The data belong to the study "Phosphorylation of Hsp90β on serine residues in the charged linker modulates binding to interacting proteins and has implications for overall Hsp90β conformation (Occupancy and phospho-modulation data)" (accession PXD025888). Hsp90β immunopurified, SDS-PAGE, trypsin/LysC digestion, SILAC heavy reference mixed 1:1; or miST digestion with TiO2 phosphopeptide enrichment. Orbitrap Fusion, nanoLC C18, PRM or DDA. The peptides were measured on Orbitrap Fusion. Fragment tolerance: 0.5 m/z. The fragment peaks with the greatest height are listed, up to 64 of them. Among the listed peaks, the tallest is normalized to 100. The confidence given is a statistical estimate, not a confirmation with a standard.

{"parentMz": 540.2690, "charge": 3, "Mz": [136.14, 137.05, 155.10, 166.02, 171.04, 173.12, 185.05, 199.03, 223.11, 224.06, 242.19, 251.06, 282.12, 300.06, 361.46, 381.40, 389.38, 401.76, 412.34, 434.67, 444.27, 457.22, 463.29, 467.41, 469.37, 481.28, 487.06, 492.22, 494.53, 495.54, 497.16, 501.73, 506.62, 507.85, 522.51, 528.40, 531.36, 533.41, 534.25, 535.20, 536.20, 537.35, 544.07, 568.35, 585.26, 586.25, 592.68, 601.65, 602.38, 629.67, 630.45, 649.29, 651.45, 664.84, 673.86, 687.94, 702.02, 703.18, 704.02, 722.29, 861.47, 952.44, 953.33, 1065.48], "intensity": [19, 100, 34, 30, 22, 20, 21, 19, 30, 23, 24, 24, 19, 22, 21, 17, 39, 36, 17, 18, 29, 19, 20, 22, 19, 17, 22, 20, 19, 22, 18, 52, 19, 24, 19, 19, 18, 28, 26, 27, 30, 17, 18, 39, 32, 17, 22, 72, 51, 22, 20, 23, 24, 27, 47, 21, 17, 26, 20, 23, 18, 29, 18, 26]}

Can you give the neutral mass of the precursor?
The expression (m/z − 1.00728) × 3 evaluates to 1617.785 Da.

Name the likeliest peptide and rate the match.
ESTVHIETHQNTSK[Label:13C(6)15N(2)]
Assignment confidence: almost certain

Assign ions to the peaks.
155.10  y1
242.19  y2
457.22  y4
585.26  y5
722.29  y6
412.34  y7²⁺
952.44  y8
1065.48  y9
533.41  y9²⁺
601.65  y10²⁺
401.76  y10³⁺
651.45  y11²⁺
702.02  y12²⁺
137.05  y1-H2O
199.03  b2-H2O
300.06  b3-H2O
536.20  b5-H2O
649.29  b6-H2O
953.33  y8 13C

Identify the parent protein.
Ribosome quality control complex subunit NEMF (NEMF, O60524), residues 847 to 860.

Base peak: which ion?
For m/z 137.05, the assignment is y1-H2O: the last residue (K), charge 1+ after loss of water.

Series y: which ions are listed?
y1, y2, y4, y5, y6, y7, y8, y9, y10, y11 and y12.